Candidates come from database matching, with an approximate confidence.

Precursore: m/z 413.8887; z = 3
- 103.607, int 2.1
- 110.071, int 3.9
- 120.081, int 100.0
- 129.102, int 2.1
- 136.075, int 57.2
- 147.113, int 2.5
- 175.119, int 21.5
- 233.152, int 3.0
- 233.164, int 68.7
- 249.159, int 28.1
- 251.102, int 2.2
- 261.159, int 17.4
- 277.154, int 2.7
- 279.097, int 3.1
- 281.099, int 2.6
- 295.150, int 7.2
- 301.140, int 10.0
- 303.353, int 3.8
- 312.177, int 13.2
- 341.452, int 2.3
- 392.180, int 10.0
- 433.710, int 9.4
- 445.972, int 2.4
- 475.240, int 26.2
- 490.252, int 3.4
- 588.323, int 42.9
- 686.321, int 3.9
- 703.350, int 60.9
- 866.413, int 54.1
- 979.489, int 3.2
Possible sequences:
1. LFLYDLYHR [0.99]
Explained intensity: 95%; Bond coverage: 7 of 8; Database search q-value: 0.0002; From protein: Ribonucleoside-diphosphate reductase (NAMH_0403, B9L868)
Fragment annotation: immonium H = 110.07 | immonium F = 120.08 | immonium Y = 136.08 | y1 = 175.12 | a2 = 233.16 | LY-CO internal = 249.16 | YD-CO internal = 251.10 | b2 = 261.16 | LY internal = 277.15 | YD internal = 279.10 | y2-NH3 = 295.15 | y2 = 312.18 | LYD internal = 392.18 | y6 2+ = 433.71 | y3 = 475.24 | y7 2+ = 490.25 | y4 = 588.32 | y5-NH3 = 686.32 | y5 = 703.35 | y6 = 866.41 | y7 = 979.49

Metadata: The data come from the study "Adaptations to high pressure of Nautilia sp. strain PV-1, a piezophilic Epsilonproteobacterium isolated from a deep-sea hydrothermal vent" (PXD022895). The biological material was derived from Nautilia sp. PV-1. Cells lysed in Laemmli buffer with sonication and urea, SDS-PAGE gel bands trypsin-digested, peptides desalted on a precolumn and separated on a 75 µm nano column; label-free spectral counting on Q Exactive HF with nanoelectrospray. Experimental condition: strain: PV-1; material: cells; genome: NZ_CP026530. The digestion used trypsin. MS/MS acquired on Q Exactive HF.